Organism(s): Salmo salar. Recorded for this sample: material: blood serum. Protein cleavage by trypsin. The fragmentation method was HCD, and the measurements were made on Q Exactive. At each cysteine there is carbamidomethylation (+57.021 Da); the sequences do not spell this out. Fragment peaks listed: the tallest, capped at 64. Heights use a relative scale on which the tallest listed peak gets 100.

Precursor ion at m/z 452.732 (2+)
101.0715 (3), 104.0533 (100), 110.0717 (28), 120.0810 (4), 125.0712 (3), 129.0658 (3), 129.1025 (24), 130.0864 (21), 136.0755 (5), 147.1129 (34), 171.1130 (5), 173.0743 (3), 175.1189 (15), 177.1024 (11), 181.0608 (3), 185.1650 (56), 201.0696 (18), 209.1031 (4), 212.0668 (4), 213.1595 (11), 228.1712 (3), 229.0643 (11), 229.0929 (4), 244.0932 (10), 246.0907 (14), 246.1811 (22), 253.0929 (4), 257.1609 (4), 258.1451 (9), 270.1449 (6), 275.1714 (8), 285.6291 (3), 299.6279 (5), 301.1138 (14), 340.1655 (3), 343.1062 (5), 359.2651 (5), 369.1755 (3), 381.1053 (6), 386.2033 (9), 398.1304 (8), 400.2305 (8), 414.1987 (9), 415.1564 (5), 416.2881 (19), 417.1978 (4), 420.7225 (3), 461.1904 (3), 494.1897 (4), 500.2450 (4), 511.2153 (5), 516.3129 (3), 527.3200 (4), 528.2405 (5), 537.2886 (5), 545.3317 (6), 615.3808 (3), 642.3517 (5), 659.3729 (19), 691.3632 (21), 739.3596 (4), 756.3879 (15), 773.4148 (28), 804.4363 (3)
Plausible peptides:
- MNNEGLVK 0.99
Elemental formula: C37H65N11O13S
Calculated monoisotopic mass: 903.4484 Da
Share of listed intensity explained: 64%
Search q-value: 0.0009
Protein: Apolipoprotein B-100 (apoba, A0A1S3SQ44)
Location: 1769-1776
Species: Salmo salar
Precursor neutral mass: 903.449 Da
Order not fixed by the main ion series: none
Labelled peaks: y1 +K = 147.1129, y2 +V = 246.1811, y3 +L = 359.2651, y4 +G = 416.2881, y5 +E = 545.3317, y6 +N = 659.3729, y7 +N = 773.4148, b2 +MN = 246.0907, y1-H2O = 129.1025, y1-NH3 = 130.0864, y2-H2O = 228.1712, y5-H2O = 527.3200, y6-NH3 = 642.3517, y7-NH3 = 756.3879, b2-NH3 = 229.0643, b3-NH3 = 343.1062, int GL = 171.1130, int LV-CO = 185.1650, int LV = 213.1595, int NN = 229.0929, int NE = 244.0932, int NEG = 301.1138, int NEGL = 414.1987, int NNEG = 415.1564, M immonium = 104.0533